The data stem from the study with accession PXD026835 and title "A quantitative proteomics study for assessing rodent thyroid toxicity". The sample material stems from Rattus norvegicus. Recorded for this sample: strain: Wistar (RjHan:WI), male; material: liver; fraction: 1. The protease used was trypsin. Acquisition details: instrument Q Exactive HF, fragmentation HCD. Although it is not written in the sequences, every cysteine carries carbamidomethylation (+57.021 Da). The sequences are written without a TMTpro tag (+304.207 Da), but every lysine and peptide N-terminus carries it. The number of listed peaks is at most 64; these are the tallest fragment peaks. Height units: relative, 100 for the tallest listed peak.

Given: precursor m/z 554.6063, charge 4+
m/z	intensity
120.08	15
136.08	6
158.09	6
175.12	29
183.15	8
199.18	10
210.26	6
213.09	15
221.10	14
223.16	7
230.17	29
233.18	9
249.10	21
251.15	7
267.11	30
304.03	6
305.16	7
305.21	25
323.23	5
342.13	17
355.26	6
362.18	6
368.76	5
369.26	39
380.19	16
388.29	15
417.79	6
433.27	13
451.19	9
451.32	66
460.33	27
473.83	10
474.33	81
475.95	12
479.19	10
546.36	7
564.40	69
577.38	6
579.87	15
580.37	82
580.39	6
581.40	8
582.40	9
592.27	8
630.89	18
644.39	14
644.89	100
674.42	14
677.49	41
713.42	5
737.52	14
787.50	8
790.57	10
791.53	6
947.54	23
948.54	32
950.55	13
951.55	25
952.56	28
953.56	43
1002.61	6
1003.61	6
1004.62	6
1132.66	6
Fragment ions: internal PD 213.09, internal HL-CO 223.16, internal EH-H2O 249.10, internal HL 251.15, internal EH 267.11, whole tag 305.21, internal PDE 342.13, internal EHL-H2O 362.18, b1++ 369.26, internal EHL 380.19, b2++ 417.79, y1+ 451.32, b3++ 474.33, b7+++ 475.95, internal PDEH 479.19, y2+ 564.40, b5++ 580.37, internal PDEHL 592.27, b6++ 644.89, y3+ 677.49, b7++ 713.42, b1+ 737.52, y4+ 790.57
Possible peptides:
1. KPIPDEHLILK (prob. 99%)
Mods: only the fixed ones | Molecular formula: C85[13C]21H178N18[15N]6O25 | Calculated monoisotopic mass: 2214.3922 Da | Mass error: +1.8 ppm | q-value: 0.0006 | From protein: Protein transport protein Sec31A (Sec31a, Q9Z2Q1)